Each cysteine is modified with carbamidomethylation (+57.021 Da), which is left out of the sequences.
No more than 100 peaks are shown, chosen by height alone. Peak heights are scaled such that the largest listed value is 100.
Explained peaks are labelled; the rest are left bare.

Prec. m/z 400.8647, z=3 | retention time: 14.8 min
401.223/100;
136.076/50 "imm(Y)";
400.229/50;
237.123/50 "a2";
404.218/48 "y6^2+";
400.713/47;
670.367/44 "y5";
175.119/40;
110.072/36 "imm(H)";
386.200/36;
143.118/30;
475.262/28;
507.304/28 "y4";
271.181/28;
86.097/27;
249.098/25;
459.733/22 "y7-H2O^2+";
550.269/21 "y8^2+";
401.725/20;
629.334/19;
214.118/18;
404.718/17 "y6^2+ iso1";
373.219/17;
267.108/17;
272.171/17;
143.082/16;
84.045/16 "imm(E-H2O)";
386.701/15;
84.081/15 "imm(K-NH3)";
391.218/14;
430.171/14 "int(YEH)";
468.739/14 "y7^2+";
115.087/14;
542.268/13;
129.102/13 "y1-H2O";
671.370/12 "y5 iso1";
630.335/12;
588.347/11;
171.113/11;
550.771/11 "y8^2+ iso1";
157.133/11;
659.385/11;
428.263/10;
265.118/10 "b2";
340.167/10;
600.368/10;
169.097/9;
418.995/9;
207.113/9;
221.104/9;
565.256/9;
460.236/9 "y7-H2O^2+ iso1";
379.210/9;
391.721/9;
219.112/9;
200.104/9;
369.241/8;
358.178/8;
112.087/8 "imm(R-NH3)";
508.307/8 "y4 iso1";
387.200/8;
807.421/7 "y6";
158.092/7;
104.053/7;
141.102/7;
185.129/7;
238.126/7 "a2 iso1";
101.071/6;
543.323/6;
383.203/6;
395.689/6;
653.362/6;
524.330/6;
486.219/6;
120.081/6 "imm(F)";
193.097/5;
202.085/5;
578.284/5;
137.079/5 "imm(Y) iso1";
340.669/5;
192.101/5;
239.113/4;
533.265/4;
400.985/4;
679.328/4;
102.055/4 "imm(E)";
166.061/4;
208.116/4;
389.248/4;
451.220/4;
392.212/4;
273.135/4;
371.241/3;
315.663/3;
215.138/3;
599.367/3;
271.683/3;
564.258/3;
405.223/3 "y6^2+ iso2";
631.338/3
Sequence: TYEHYGFRK
Confidence: 0.99
Close rivals: none found
Mods: none
Formula: C56H77N15O15
Precursor error: -0.1 ppm
Residues the ladder does not order: G6-K9
Likely interfering peptide: AAALAAASR, charge 2, m/z 401.23; its peaks: b2 143.08, y1 175.12, b3 214.12, y5 475.26, y6 588.35, y7 659.39

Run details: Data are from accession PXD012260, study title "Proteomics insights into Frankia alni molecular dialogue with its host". The sample was sourced from Frankia alni ACN14a. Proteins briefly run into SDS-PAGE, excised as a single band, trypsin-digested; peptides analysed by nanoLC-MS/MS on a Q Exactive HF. Recorded for this sample: strain: ACN14a. Protease for the digest: trypsin.